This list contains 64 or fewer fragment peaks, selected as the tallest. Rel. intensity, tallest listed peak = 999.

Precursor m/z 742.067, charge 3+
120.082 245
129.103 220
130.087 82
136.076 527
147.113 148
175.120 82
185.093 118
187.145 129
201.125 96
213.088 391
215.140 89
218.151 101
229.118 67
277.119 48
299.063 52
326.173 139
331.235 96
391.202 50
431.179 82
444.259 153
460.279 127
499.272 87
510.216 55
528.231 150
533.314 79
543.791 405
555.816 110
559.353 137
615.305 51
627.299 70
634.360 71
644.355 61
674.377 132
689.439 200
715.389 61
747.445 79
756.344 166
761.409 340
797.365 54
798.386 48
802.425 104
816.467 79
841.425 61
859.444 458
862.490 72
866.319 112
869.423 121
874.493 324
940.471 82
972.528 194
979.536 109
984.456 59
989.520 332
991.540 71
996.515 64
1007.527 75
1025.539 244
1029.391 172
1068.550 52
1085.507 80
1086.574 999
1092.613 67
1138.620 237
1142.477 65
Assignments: y10 = 1086.574; Imm-Y = 136.076; y10^2 = 543.791; PD internal = 213.088; y7 = 761.409; y9 = 989.520; y8 = 874.493; Imm-F = 120.082; b8 = 1025.539; b9 = 1138.620; b2^2 = 129.103; PDLSD internal = 528.231; y1 = 147.113; LPD internal = 326.173; y5 = 559.353; y6 = 674.377; TL-CO internal = 187.145; y4 = 460.279; PD-CO internal = 185.093; y2 = 218.151; y3 = 331.235; y2-NH3 = 201.125; TL internal = 215.140; DLSD internal = 431.179; y1-NH3 = 130.087; b6 = 747.445; b4 = 533.314; b8-H2O = 1007.527; b5 = 634.360; PDLSDV internal = 627.299; LS[+27.9949] internal = 229.118; FE internal = 277.119
Matches:
1. KKFETLS[+27.9949]YLPDLSDVELAK 0.75

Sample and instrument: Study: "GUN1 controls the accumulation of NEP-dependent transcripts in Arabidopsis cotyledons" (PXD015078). Species sampled: Arabidopsis thaliana. Sample conditions: strain: Col-0; genotype: wild type; material: seedlings (cotyledons); treatment: none (no lincomycin); time: 6 days after sowing; extract: soluble protein fraction. The sample was digested using trypsin. Which instrument? Q Exactive.